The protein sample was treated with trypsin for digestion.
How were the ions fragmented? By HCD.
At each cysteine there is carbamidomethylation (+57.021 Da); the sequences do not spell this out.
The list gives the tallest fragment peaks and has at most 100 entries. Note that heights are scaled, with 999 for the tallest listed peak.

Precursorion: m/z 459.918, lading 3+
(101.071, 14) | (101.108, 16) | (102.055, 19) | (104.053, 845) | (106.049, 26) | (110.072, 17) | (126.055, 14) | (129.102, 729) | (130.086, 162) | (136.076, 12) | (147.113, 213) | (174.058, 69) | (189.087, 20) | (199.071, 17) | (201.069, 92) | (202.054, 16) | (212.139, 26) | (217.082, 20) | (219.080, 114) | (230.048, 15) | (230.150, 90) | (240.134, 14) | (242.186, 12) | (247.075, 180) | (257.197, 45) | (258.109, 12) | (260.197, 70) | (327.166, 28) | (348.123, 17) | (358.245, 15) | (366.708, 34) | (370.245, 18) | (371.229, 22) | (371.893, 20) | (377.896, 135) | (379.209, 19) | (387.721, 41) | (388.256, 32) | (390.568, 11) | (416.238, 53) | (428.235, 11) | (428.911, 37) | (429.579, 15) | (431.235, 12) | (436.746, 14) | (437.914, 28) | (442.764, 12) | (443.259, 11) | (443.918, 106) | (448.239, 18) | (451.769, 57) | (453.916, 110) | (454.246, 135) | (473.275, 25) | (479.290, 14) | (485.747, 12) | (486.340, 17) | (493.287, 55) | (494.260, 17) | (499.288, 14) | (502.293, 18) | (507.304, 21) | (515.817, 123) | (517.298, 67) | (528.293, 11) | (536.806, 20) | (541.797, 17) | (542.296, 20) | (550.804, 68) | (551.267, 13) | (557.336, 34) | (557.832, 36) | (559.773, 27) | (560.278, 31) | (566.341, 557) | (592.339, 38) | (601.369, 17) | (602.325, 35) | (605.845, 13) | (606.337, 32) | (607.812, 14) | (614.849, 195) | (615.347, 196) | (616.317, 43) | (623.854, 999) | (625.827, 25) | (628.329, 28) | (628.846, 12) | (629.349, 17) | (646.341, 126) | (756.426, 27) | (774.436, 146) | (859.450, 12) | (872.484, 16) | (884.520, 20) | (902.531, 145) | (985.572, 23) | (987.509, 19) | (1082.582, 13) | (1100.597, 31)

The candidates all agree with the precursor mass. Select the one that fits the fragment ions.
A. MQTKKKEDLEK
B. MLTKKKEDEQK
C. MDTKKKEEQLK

Selected: C, MDTKKKEEQLK. b and y ions with a match: 3 for A, 3 for B and 16 for C.

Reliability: 99%
Peaks accounted for:
147.113 y(1)
260.197 y(2)
388.256 y(3)
517.298 y(4)
646.341 y(5)
774.436 y(6)
387.721 y(6)++
902.531 y(7)
451.769 y(7)++
515.817 y(8)++
566.341 y(9)++
377.896 y(9)+++
623.854 y(10)++
416.238 y(10)+++
247.075 b(2)
348.123 b(3)
366.708 b(6)++
616.317 b(10)++
129.102 y(1)-H2O
130.086 y(1)-NH3
242.186 y(2)-H2O
370.245 y(3)-H2O
371.229 y(3)-NH3
499.288 y(4)-H2O
628.329 y(5)-H2O
756.426 y(6)-H2O
379.209 y(6)-NH3++
884.520 y(7)-H2O
442.764 y(7)-H2O++
443.259 y(7)-NH3++
507.304 y(8)-NH3++
557.336 y(9)-H2O++
557.832 y(9)-NH3++
614.849 y(10)-H2O++
615.347 y(10)-NH3++
551.267 b(9)-NH3++
607.812 b(10)-NH3++
219.080 a(2)
453.916 prec-H2O+++
454.246 prec-NH3+++
189.087 internal DT-CO
199.071 internal DT-H2O
212.139 internal TK-H2O
217.082 internal DT
230.150 internal TK
257.197 internal KK
258.109 internal EQ
358.245 internal TKK
473.275 internal DTKK
486.340 internal TKKK
101.071 Q immonium
101.108 K immonium
102.055 E immonium
104.053 M immonium